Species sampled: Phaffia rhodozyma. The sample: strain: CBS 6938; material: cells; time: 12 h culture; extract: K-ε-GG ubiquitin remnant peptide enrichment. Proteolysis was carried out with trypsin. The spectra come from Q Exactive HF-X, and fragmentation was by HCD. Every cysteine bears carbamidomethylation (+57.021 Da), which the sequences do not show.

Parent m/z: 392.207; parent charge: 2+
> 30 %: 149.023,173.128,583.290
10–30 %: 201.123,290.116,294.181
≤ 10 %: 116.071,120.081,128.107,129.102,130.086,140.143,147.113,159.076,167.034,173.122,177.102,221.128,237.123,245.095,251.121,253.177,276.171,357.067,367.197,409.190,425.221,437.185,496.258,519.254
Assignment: SISAMFK (0.99)
Elemental formula: C35H58N8O10S
Order not shown by the fragments: S1-I2
Interpreted peaks: 120.081 -> imm. F; 129.102 -> y1-H2O; 130.086 -> y1-NH3; 147.113 -> y1; 159.076 -> SA internal; 173.128 -> a2; 201.123 -> b2; 276.171 -> y2-H2O; 290.116 -> SAM internal; 294.181 -> y2; 425.221 -> y3; 437.185 -> SAMF internal; 496.258 -> y4; 583.290 -> y5